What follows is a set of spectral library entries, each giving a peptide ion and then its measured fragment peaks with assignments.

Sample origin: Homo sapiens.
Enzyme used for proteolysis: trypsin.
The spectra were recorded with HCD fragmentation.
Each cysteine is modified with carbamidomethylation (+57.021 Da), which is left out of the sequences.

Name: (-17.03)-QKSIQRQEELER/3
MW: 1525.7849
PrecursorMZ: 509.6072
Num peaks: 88
129.103 391
139.087 12
173.093 40
173.129 42 int(SI-CO)
175.120 134 y1
201.124 16 int(SI)
222.125 109 b2-H2O
223.094 13
226.121 10
240.136 239 b2
242.151 15 int(IQ)
244.131 14
269.125 11
279.147 11
304.164 17 y2
308.974 35
309.159 70 b3-H2O
322.164 36
327.167 77 b3
330.954 19
346.931 19
351.168 11
362.710 30 b6^2
364.943 17
370.648 15
370.690 230
395.234 11
406.867 16
412.259 62 a4
417.248 95 y3
422.243 16 b4-H2O
426.740 14 b7^2
430.936 11
431.237 39
440.253 46 b4
448.947 58
459.734 22
471.741 17 y7-NH3^2
477.263 16
479.807 53
480.252 201 y7^2
482.950 19
491.260 13 b8^2
497.000 17
497.926 40
503.606 83 precursor-H2O^3
503.932 198 precursor-NH3^3
506.995 11
507.976 14
515.285 16
526.764 16
535.275 43 y8-H2O^2
535.771 114 y8-NH3^2
542.270 10 int(QRQE)
543.276 32
544.282 501 y8^2
546.289 100 y4
549.770 14
591.815 14 y9-H2O^2
592.317 16 y9-NH3^2
597.799 18
600.824 270 y9^2
626.298 11
626.825 14
627.320 17
635.334 90 y10-H2O^2
635.829 147 y10-NH3^2
643.321 198
644.341 999 y10^2
644.927 10
644.954 12
657.330 16 y5-H2O
664.868 13
671.333 38
675.339 72 y5
691.353 14
713.383 14
713.877 18
740.372 112
756.424 17
768.387 33
784.426 53
803.392 50 y6
804.406 12
871.422 13
872.438 10
913.449 13
1113.550 30
Chance of being right: 0.99

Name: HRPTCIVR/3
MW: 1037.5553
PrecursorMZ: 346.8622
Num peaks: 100
110.072 999 immonium H
112.088 72 immonium R-NH3
112.250 12
115.087 44
116.017 61
116.071 47
123.056 20
130.098 20
130.573 12
133.042 16
133.044 120 immonium C(cam)
133.567 12
133.591 61
134.997 12
138.446 11
140.083 58
142.098 17
146.082 14
147.588 78 b2^2
147.965 11
149.375 12
152.083 12
154.962 12
155.093 22
155.611 11
157.109 16 y1-H2O
158.093 67 y1-NH3
171.114 82 int(PT-CO)
175.120 430 y1
178.568 12
183.150 14
184.990 13
185.093 13
185.104 46
185.116 12
185.166 14
199.109 18 int(PT)
201.124 19
205.129 30
205.130 140
205.134 139
206.103 19
206.993 11
214.164 16
224.626 46
232.641 25
235.120 22
246.128 12
246.134 86
252.047 13
257.162 20 y2-NH3
271.062 11
274.130 15
274.188 305 y2
274.192 15
277.142 183 b2-NH3
286.123 80
294.168 181 b2
303.156 15
305.041 36
309.136 11
326.655 11 b5^2
350.870 13
351.190 20
356.671 13
363.134 11
366.782 11
377.206 15
383.196 15 b6^2
387.273 329 y3
392.245 11
395.216 48
397.083 12
419.053 11
451.257 53 y7^2
472.290 60
474.260 16 b4-H2O
475.243 57 b4-NH3
492.270 70 b4
501.607 12
525.789 11
530.278 18 y4-NH3
547.304 235 y4
550.068 13
561.292 61
604.326 16
605.355 18
624.305 16 a5
630.342 15 y5-H2O
635.274 45 b5-NH3
648.353 121 y5
649.995 13
652.301 24 b5
704.375 12
727.396 13 y6-H2O
731.631 11
745.406 141 y6
765.387 50 b6
822.278 13
905.032 12
Chance of being right: 0.99

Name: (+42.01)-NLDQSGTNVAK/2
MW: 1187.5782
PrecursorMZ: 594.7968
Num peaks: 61
102.055 100
108.850 57
109.506 46
110.071 153
119.446 48
125.058 45
128.337 46
129.066 169 a1
129.101 243 y1-H2O
130.050 160
130.087 167 y1-NH3
136.077 151
137.232 53
147.113 279 y1
153.090 49
154.874 57
161.510 50
183.114 90
187.562 46
190.830 53
193.098 111
204.140 51
207.114 95
218.149 237 y2
224.141 203
225.101 66
225.125 149
242.150 715 a2
244.095 48 int(DQ)
252.135 137 b2-H2O
253.119 64 b2-NH3
255.923 52
270.147 211 b2
272.667 55
302.124 59
317.218 67 y3
365.888 54
385.174 171 b3
405.510 62
459.219 66
472.461 61
485.722 81
486.750 66
521.758 64
545.610 67
553.110 52
588.302 143
589.335 198 y6
669.800 83
676.364 410 y7
702.312 98
772.396 63
787.396 171 y8-NH3
804.421 257 y8
901.427 81 y9-H2O
902.427 174 y9-NH3
906.441 57
919.446 999 y9
1039.641 61
1042.516 208
1175.500 62
Chance of being right: 0.99

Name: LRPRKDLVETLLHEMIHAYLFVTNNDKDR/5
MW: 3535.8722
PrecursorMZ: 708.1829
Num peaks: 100
110.072 228 immonium H
120.081 178 immonium F
136.076 93 immonium Y
175.119 382 y1
209.625 93 y3^2
290.146 79 y2
326.225 121 b5^2
381.180 97 y6^2
383.738 833 b6^2
392.240 171
418.241 226 y3
431.705 277 y7^2
481.240 152 y8^2
521.298 113
521.546 97
524.652 294 b13^3
524.986 323 b13^3 13C
531.602 129 y13^3
531.934 168 y13^3 13C
533.271 129 y4
539.055 131
539.307 177
539.558 132
554.337 155 b9^2
554.769 156 y9^2
567.666 758 b14^3
572.825 173
573.074 157
579.823 237
580.073 398
580.323 280
601.096 88
601.346 92
608.094 343
608.345 453
608.595 384
611.347 434 b15^3
638.113 138
644.864 116
645.114 115
645.363 137
647.311 193 y5
649.040 202 b16^3
661.403 244 b11^2
685.396 82
690.643 125
692.850 163 y11^2
694.728 253 b17^3
695.054 266
696.380 85
696.772 106
696.974 117
697.170 81
699.383 104
699.584 121
699.774 125
699.976 157
701.573 94
701.678 137 y17^3
702.010 234 y17^3 13C
704.589 164
704.783 546 precursor-NH3^5
704.985 946 precursor-NH3^5 13C
705.186 999 precursor-NH3^5 13C2
705.379 864
705.578 503
705.777 214
705.976 118
717.944 662 b12^2
718.436 706
718.741 483
728.367 232 y12^2
744.328 107 y6-NH3
761.354 340 y6
763.444 85
772.763 315 b19^3
783.474 665
786.477 135 b13^2
787.464 141
796.896 454 y13^2
810.458 410 b20^3
841.456 192
841.702 370
841.950 279
845.373 200 y7-NH3
850.489 92
853.439 233 y14^2
859.479 233 b21^3
862.403 661 y7
892.835 142
916.519 95 b15^2
918.958 259 y15^2
924.479 168 y23^3
961.470 220 y8
973.056 132 b16^2
973.558 206 b16^2 13C
983.480 270 y16^2
1052.011 83 y17^2
1108.536 199 y9
1109.554 107
Chance of being right: 0.99